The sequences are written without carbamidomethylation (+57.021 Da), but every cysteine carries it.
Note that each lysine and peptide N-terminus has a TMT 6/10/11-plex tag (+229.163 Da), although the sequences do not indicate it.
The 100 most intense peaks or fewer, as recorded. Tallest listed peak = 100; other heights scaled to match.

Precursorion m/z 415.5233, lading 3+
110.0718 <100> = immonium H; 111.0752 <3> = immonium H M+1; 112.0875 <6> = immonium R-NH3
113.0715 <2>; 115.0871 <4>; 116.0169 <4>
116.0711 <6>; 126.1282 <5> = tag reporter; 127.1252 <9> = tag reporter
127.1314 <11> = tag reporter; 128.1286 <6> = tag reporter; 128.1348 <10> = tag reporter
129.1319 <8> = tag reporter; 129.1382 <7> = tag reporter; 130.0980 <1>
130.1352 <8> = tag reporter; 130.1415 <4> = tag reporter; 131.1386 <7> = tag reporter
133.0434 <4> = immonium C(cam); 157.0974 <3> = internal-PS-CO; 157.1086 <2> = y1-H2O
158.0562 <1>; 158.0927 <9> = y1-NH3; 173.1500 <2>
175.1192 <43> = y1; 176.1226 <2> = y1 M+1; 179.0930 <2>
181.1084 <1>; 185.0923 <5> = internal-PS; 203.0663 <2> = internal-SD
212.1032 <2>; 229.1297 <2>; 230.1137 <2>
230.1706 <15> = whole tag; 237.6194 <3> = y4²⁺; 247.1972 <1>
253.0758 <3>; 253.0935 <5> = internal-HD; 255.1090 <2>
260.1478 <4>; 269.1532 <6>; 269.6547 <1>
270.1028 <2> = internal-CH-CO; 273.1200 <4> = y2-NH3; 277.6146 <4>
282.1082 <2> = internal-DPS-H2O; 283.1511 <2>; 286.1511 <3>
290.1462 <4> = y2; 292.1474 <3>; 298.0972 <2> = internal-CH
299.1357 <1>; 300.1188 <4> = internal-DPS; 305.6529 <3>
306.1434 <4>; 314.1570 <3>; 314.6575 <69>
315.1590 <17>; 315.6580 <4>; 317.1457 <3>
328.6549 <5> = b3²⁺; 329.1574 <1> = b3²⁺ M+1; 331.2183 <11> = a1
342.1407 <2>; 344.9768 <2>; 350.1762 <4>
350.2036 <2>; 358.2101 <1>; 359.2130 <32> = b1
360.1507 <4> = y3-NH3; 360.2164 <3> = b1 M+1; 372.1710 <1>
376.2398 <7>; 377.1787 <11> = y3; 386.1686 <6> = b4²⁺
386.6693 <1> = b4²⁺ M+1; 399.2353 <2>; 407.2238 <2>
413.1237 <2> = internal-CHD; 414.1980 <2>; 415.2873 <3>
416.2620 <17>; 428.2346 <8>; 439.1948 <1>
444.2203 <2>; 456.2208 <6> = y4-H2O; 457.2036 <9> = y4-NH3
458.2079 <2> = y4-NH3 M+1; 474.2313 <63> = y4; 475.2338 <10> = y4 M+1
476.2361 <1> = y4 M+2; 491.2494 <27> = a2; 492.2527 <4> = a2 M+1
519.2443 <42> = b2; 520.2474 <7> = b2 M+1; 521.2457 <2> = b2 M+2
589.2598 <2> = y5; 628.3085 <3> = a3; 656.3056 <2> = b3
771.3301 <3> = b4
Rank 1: ECHDPSDR (high, 99%)
Modifications: only the fixed ones; Chemical formula: C46[13C]4H78N15[15N]O19S; Monoisotopic mass: 1243.5454 Da; Precursor error: +2.1 ppm; Intensity explained: 72%; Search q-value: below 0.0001; From protein: Propionyl-CoA carboxylase beta chain, mitochondrial (Pccb, Q99MN9); Organism: Mus musculus; Order not fixed by the main ion series: none

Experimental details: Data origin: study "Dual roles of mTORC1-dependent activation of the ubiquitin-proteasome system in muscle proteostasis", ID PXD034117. Sampled organism(s): Mus musculus. Experimental condition: material: skeletal muscle. The proteins underwent trypsin digestion. Data acquired on Q Exactive HF.